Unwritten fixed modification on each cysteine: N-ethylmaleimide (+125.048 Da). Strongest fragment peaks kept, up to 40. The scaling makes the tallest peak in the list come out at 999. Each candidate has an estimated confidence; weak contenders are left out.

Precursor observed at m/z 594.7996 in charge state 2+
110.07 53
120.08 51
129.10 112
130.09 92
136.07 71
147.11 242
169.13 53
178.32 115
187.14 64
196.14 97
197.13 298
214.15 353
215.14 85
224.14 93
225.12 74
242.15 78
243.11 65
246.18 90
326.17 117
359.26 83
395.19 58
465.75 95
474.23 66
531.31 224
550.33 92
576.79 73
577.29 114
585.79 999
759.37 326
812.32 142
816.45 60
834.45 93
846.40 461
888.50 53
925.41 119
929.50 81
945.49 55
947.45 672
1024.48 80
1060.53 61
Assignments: 147.11: y1, 246.18: y2, 359.26: y3, 531.31: y5, 759.37: y6, 846.40: y7, 947.45: y8, 474.23: y8++, 1060.53: y9, 242.15: b2, 129.10: y1-H2O, 130.09: y1-NH3, 224.14: b2-H2O, 225.12: b2-NH3, 326.17: b3-NH3, 812.32: b7-H2O, 925.41: b8-H2O, 1024.48: b9-H2O, 214.15: a2, 585.79: precursor-H2O++, 187.14: int. LT-CO, 197.13: int. LT-H2O, 215.14: int. LT
Proposed peptide: QLTSCGDLVK - very strong
Mass error: -0.8 ppm | Order not fixed by the main ion series: G6-D7

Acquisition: Organisms in this study: Yarrowia lipolytica and Rhodotorula toruloides. Sample conditions: strain: IFO0880; material: cells; method: label-free data-dependent acquisition, Orbitrap Fusion Lumos. Protein digestion was performed with trypsin. Peptide fragmentation: HCD.